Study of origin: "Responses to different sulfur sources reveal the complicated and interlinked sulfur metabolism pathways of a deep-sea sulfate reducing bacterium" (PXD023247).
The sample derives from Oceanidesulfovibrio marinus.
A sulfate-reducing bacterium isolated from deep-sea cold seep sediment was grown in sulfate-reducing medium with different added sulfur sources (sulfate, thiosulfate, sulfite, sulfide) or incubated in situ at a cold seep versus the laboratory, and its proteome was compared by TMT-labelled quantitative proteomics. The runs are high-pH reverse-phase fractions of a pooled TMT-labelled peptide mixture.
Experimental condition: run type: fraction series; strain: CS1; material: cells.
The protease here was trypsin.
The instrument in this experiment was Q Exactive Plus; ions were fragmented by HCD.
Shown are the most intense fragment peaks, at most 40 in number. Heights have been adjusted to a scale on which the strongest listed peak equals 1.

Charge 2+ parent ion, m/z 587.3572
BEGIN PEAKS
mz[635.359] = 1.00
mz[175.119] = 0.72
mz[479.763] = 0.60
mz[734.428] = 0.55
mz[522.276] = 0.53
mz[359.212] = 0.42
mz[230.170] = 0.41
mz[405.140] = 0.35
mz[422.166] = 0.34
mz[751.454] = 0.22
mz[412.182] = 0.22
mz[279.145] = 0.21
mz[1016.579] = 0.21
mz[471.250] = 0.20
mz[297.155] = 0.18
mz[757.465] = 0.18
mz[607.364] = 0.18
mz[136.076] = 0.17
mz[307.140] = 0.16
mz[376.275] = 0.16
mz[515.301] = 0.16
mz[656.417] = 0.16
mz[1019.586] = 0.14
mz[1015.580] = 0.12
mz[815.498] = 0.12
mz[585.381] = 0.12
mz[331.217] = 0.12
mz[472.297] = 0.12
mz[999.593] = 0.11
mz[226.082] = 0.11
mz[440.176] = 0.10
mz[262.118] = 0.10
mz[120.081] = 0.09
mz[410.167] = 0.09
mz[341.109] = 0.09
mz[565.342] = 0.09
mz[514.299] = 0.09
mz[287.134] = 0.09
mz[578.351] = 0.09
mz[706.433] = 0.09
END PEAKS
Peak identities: 175.12 (y1), 230.17 (tag ion), 287.13 (y2-NH3), 331.22 (a1), 359.21 (b1), 472.30 (b2), 578.35 (prec-H2O++), 585.38 (b3), 656.42 (b4), 757.47 (b5), 815.50 (y7), 999.59 (b7)
Best hit: (tmt)-ELLATLER (99%)
Molecular formula: C49[13C]4H93N12[15N]O16
Mass error: +2.6 ppm
Intensity explained: 29%
Cleavages seen: 6 of 7
Source protein: histidine kinase (DQK91_14225, A0A6P1ZHX9)
Observed mass: 1172.700 Da
Stretches of unproven order: L6-E7